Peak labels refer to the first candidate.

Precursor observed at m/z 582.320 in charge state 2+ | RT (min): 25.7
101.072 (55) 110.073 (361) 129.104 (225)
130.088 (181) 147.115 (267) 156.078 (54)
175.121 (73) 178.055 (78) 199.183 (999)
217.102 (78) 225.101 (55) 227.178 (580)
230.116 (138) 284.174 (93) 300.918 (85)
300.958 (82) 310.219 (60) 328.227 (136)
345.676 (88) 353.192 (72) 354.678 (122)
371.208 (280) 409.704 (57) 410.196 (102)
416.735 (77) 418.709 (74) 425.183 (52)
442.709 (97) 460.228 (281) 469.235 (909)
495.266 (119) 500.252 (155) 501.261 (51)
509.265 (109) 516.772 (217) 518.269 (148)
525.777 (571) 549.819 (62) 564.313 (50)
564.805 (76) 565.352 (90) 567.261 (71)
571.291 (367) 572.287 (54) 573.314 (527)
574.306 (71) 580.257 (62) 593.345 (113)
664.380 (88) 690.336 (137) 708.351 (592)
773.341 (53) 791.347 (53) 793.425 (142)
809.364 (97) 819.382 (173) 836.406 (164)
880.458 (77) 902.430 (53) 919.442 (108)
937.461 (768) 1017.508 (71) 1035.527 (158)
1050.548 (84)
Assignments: imm(Q) at 101.072; imm(H) at 110.073; y1-H2O at 129.104; y1-NH3 at 130.088; y1 at 147.115; a2 at 199.183; int. SH at 225.101; b2 at 227.178; int. TQ at 230.116; y2 at 284.174; b3-H2O at 310.219; b3 at 328.227; y6-H2O++ at 345.676; y6++ at 354.678; y3 at 371.208; y7-H2O++ at 409.704; y7-NH3++ at 410.196; y7++ at 418.709; int. HAES at 425.183; y8-H2O++ at 460.228; y8++ at 469.235; y4 at 500.252; b9++ at 509.265; y9-H2O++ at 516.772; y9++ at 525.777; a5 at 565.352; y5 at 571.291; prec-H2O++ at 573.314; b5 at 593.345; b6 at 664.380; y6-H2O at 690.336; y6 at 708.351; b7 at 793.425; y7-NH3 at 819.382; y7 at 836.406; b8 at 880.458; y8-H2O at 919.442; y8 at 937.461; y9 at 1050.548
Proposed peptide: ILTQHAESHK
Confidence: 99%
Lower-ranked matches: none in contention
PTMs: none; Calculated mass: 1162.6095 Da; Matched intensity: 83%; Cleavages seen: 9 of 9; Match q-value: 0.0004; Observed mass: 1162.625 Da

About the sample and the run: Experimental condition: material: bacterial cells; medium: meat simulation medium; time: exponential growth phase. The enzyme used for digestion was trypsin. Measured on Q Exactive HF-X (HCD).